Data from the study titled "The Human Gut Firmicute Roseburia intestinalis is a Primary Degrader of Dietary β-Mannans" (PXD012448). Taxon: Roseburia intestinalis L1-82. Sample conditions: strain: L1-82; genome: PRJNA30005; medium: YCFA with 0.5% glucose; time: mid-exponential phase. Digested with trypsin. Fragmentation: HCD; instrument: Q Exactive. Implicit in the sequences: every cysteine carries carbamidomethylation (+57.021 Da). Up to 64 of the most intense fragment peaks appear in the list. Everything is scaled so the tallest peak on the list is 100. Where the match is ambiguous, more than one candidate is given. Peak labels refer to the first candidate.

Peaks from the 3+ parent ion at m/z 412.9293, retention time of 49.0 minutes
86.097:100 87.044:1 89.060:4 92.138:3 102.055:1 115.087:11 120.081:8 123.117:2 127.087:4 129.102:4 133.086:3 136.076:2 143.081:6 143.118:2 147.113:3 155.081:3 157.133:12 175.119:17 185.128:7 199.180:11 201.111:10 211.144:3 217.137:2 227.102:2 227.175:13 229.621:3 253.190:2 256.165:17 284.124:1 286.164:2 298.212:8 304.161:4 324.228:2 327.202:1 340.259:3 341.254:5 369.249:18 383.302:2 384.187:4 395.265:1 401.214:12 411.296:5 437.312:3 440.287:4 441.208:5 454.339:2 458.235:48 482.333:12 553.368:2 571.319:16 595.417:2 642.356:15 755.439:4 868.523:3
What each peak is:
175.119: y1 +R
304.161: y2 +E
401.214: y3 +P
201.111: y3²⁺
458.235: y4 +G
229.621: y4²⁺
571.319: y5 +L
286.164: y5²⁺
642.356: y6 +A
755.439: y7 +I
868.523: y8 +L
143.081: b2 +AA
256.165: b3 +I
369.249: b4 +L
482.333: b5 +L
595.417: b6 +I
384.187: y3-NH3
441.208: y4-NH3
115.087: a2
341.254: a4
454.339: a5
127.087: internal GP-CO
155.081: internal GP
157.133: internal AI-CO
185.128: internal AI
199.180: internal IL-CO
227.102: internal PE
227.175: internal IL
284.124: internal GPE
298.212: internal AIL
340.259: internal ILL
411.296: internal AILL
86.097: Imm-L/I
102.055: Imm-E
Sequences that fit:
1. AAILLIALGPER: near certain
Theoretical neutral mass: 1235.7602 Da | Error: +4.8 ppm | Bonds covered: 10 of 11 | From protein: Flagellar motor switch protein FliG (fliG, C7GBW2) | Residues: 14-25 | Species: Roseburia intestinalis | Precursor neutral mass: 1235.766 Da